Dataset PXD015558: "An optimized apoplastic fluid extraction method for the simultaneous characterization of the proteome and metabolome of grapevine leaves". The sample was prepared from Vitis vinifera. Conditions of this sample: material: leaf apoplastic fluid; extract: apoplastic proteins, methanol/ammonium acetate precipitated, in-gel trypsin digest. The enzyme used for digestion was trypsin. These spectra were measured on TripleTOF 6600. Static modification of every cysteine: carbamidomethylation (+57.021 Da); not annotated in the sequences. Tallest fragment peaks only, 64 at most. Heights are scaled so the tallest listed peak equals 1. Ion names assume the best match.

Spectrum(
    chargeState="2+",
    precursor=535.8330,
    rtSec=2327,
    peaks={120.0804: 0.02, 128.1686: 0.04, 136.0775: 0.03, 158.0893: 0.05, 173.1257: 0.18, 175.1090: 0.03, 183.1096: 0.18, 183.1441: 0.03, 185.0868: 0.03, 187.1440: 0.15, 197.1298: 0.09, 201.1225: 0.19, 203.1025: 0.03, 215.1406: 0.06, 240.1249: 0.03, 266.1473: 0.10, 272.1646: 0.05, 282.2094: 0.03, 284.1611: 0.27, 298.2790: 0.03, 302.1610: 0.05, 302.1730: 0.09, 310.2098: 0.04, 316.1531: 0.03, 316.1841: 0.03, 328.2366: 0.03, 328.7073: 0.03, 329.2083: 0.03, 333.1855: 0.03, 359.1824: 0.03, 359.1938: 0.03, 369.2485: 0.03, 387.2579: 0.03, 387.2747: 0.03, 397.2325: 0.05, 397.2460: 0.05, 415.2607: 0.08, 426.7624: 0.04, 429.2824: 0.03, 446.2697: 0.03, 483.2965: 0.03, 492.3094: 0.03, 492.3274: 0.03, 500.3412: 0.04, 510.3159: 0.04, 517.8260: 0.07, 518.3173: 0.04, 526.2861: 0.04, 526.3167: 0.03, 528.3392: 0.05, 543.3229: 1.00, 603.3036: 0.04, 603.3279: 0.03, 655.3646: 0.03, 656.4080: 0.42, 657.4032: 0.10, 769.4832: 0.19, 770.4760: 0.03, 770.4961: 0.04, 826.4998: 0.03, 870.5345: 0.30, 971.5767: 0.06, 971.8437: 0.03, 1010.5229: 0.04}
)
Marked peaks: 333.1855 [y3], 446.2697 [y4], 543.3229 [y5], 272.1646 [y5++], 656.4080 [y6], 328.7073 [y6++], 769.4832 [y7], 870.5345 [y8], 971.5767 [y9], 201.1225 [b2], 302.1730 [b3], 415.2607 [b4], 528.3392 [b5], 158.0893 [y1-NH3], 316.1531 [y3-NH3], 526.2861 [y5-NH3], 426.7624 [y8-H2O++], 183.1096 [b2-H2O], 284.1611 [b3-H2O], 397.2460 [b4-H2O], 510.3159 [b5-H2O], 173.1257 [a2], 387.2579 [a4], 500.3412 [a5], 175.1090 [int. TT-CO], 187.1440 [int. TI-CO], 197.1298 [int. TI-H2O], 203.1025 [int. TT], 215.1406 [int. TI], 316.1841 [int. TTI], 657.4032 [y6 13C], 770.4760 [y7 13C], 770.4961 [y7 13C]
Rank 1: VTTILPLTGR
Probability correct: 99%
Calculated mass: 1069.6495 Da; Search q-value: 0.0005; Measured neutral mass: 1069.651 Da